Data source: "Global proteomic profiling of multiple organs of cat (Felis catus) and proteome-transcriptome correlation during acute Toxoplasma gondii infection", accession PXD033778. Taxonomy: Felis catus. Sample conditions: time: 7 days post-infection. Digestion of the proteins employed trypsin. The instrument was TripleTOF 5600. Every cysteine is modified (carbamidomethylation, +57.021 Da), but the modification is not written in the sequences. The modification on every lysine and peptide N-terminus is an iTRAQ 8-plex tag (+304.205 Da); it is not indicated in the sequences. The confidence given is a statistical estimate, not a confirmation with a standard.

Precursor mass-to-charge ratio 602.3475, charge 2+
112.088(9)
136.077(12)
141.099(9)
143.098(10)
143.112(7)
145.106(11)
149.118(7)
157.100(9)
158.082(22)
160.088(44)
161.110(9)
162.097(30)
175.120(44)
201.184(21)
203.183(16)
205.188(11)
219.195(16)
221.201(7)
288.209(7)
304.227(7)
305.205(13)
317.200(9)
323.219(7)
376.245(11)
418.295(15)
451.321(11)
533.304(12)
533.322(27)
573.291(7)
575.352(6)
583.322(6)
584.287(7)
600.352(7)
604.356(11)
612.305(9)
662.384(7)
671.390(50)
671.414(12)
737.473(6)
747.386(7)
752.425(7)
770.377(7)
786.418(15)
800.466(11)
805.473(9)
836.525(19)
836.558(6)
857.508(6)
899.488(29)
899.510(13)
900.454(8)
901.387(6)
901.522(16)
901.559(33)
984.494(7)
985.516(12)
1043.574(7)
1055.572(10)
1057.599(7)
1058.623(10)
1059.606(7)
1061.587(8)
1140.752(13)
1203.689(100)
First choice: LDAPTNLR
Posterior probability: 0.98
Competing matches: n/a
Modified residues: only the fixed ones
Precursor mass error: -10.1 ppm
Backbone bonds with an ion: 5 of 7
Residues the ladder does not order: P4-N6
Fragment matches:
y(6): 671.390
y(1): 175.120
b(6)-NH3: 899.488
b(2): 533.322
b(1): 418.295
y(7): 786.418
b(3): 604.356
R-NH3 immonium: 112.088
y(5): 600.352
y(2): 288.209
y(5)-NH3: 583.322